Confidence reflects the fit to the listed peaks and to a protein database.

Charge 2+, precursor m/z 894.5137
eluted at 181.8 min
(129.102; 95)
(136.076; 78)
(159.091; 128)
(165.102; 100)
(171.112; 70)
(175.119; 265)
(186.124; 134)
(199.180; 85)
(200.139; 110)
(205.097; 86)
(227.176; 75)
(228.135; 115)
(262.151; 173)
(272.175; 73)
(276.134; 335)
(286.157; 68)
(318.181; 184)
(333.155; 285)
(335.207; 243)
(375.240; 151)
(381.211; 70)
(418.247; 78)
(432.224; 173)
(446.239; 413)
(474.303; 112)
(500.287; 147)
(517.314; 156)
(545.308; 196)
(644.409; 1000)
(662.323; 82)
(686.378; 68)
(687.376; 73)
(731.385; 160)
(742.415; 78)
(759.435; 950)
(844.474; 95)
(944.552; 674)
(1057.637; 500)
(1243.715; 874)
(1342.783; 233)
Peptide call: LGFQVWLK(+58.01)NGIVLSR, probability 0.75
Measured neutral mass: 1787.013 Da
Fragment assignments: 175.119 y1; 262.151 y2; 474.303 y4; 644.409 y6; 944.552 y8; 1057.637 y9; 1243.715 y10; 1342.783 y11; 171.112 b2; 318.181 b3; 446.239 b4; 545.308 b5; 731.385 b6; 844.474 b7; 418.247 a4; 517.314 a5; 200.139 int. QV-CO; 205.097 int. GF; 228.135 int. QV; 276.134 int. FQ; 286.157 int. VW; 333.155 int. GFQ; 432.224 int. GFQV; 159.091 immonium W

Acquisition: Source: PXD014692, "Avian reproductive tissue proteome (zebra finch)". organism=Taeniopygia guttata. Sample details: run type: fraction series; extract: RIPA buffer protein extract, SDS-PAGE in-gel tryptic digest. Protein digestion was performed with trypsin. Instrument and fragmentation method: Q Exactive, HCD.